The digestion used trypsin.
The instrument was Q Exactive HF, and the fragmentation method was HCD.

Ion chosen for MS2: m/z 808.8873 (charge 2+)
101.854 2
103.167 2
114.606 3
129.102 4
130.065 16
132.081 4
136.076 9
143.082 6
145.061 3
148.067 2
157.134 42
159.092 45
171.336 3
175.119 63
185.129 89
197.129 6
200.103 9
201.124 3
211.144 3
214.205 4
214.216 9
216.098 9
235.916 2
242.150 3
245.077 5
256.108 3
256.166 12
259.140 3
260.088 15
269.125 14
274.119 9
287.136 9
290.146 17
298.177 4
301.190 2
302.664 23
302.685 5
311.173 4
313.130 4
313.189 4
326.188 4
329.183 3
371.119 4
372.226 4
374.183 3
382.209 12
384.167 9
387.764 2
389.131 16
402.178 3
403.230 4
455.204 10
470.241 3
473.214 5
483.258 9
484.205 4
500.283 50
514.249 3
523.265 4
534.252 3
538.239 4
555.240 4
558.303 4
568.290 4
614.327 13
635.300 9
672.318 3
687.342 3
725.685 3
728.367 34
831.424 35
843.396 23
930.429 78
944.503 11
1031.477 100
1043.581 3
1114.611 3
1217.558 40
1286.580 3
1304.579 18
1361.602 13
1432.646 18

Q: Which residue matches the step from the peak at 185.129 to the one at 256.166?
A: Taking the difference yields 71.037, in agreement with alanine (A), residue mass 71.037.

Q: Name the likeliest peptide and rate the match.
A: IAAGSWTSDNNPLDR (near certain, 99%)

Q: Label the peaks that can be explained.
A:
- 143.082: AA internal
- 145.061: GS internal
- 157.134: a2
- 159.092: imm. W
- 175.119: y1
- 185.129: b2
- 200.103: AAG internal
- 211.144: PL internal
- 216.098: AGS internal
- 256.108: SW-H2O internal
- 256.166: b3
- 274.119: SW internal
- 287.136: AAGS internal
- 290.146: y2
- 313.189: b4
- 382.209: b5-H2O
- 402.178: AGSW internal
- 403.230: y3
- 483.258: y4-NH3
- 500.283: y4
- 568.290: b6-H2O
- 614.327: y5
- 687.342: b7
- 728.367: y6
- 843.396: y7
- 930.429: y8
- 1031.477: y9
- 1217.558: y10
- 1286.580: y11-H2O
- 1304.579: y11
- 1361.602: y12
- 1432.646: y13

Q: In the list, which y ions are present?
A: y1, y2, y3, y4, y5, y6, y7, y8, y9, y10, y11, y12 and y13.

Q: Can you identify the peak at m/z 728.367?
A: That's y6 at m/z 728.367, in other words the last 6 residues (NNPLDR), charge 1+.

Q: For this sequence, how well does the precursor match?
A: The expected m/z is 808.8868, making the error +0.6 ppm.

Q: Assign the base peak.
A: m/z: 1031.477 | Ion: y9 | Description: the last 9 residues (TSDNNPLDR), charge 1+